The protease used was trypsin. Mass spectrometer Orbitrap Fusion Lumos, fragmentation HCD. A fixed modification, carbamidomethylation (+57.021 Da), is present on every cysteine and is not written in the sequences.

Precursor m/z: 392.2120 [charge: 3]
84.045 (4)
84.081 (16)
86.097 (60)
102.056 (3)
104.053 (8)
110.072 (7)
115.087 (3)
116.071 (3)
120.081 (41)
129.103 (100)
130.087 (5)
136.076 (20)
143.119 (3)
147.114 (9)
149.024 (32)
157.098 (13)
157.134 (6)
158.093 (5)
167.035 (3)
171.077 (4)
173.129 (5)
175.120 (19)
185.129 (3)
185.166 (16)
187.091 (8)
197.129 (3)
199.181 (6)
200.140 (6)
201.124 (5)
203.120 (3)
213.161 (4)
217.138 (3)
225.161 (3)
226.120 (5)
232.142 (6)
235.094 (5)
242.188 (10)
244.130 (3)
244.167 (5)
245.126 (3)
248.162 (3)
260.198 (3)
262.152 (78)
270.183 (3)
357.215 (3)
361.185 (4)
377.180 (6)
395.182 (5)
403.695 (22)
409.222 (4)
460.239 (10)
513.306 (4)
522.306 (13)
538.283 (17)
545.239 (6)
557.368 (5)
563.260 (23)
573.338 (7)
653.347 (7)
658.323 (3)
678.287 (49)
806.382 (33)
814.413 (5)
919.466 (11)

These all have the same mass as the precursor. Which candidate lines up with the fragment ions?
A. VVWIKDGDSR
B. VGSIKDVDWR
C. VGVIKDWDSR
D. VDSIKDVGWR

Answer: C
A count of matched b and y ions gives 4 for A, 5 for B, 11 for C and 2 for D.

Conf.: very high, 99%
Identified fragments: y1+ at 175.120, y2+ at 262.152, y3+ at 377.180, y4+ at 563.260, y5+ at 678.287, y6+ at 806.382, y6++ at 403.695, y7+ at 919.466, y7++ at 460.239, y9++ at 538.283, b2+ at 157.098, y1-NH3+ at 158.093, y2-NH3+ at 245.126, y6-NH3++ at 395.182, a2+ at 129.103, internal VI-CO at 185.166, internal VI at 213.161, internal IK at 242.188, internal KD at 244.130, internal GVI at 270.183, internal IKD at 357.215, internal KDWD at 545.239, immonium K-NH3 at 84.081, immonium L/I at 86.097